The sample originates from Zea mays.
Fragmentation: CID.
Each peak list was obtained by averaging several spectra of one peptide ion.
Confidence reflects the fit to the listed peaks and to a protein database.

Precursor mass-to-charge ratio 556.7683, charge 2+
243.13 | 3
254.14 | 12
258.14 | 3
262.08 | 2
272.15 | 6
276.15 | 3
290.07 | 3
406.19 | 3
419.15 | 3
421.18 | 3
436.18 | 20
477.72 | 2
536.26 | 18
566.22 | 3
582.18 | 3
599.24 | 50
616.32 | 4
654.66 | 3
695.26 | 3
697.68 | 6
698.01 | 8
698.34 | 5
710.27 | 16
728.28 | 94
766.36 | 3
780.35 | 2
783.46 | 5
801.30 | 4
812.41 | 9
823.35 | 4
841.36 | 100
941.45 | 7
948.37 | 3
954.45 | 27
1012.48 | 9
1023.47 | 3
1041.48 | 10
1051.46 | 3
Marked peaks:
internal LE 243.13
b3-H2O 254.14
y2-H2O 258.14
internal C(cam)E-CO 262.08
b3 272.15
y2 276.15
internal C(cam)E 290.07
internal LEY 406.19
y3-NH3 419.15
y6(2+) 421.18
y3 436.18
y7(2+) 477.72
internal LEYC(cam) 566.22
internal EYC(cam)E 582.18
y4 599.24
y5-H2O 710.27
y5 728.28
y6-H2O 823.35
y6 841.36
y7 954.45
y8-H2O 1023.47
y8 1041.48
Ranked matches:
  ASLLEYC(cam)EK	99%
Mods: carbamidomethylation on C7
Molecular formula: C48H77N11O17S
Calculated mass: 1111.5220 Da
Intensity explained: 80%
Bond coverage: 7 of 8
Order not shown by the fragments: E8-K9